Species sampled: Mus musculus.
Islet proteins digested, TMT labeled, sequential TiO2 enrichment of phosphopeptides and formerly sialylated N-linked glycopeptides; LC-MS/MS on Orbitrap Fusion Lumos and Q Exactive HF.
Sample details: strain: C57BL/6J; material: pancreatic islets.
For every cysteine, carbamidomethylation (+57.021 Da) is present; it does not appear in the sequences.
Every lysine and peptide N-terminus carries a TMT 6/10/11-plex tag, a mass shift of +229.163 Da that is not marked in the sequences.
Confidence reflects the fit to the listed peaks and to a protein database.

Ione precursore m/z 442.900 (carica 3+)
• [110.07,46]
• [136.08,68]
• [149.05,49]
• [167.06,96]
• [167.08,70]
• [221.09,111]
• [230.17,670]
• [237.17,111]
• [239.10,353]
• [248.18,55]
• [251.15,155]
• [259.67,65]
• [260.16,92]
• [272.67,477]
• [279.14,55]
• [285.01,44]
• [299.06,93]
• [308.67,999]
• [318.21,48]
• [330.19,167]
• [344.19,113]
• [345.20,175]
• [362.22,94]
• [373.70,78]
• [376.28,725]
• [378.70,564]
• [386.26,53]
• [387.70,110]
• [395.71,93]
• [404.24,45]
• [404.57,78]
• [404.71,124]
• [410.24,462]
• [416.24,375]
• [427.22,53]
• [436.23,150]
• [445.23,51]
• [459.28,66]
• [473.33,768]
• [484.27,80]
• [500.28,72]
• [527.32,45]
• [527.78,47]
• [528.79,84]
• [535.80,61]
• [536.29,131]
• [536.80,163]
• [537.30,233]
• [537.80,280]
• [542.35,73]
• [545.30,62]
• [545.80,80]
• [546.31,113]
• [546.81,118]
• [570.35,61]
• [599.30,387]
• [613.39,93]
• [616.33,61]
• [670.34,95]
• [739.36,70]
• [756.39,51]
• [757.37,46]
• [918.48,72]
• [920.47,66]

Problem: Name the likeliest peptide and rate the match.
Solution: DRDAS[Phospho]PK
Probability correct: 99%

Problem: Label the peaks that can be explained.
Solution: 230.17 whole tag, 237.17 y2 2+, 251.15 b2 2+, 308.67 b3 2+, 344.19 b4 2+, 345.20 b1, 376.28 y1, 378.70 b5-H3PO4 2+, 410.24 precursor-H3PO4 3+, 427.22 b6-H3PO4 2+, 473.33 y2, 484.27 b2-NH3, 542.35 y3-H3PO4, 599.30 b3-NH3, 613.39 y4-H3PO4, 616.33 b3, 670.34 b4-NH3, 756.39 b5-H3PO4

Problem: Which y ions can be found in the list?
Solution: y1 and y2.

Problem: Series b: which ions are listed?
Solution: b1, b2, b3 and b4.

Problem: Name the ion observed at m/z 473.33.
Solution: Peak at m/z 473.33, assigned y2: the last 2 residues (PK), charge 1+.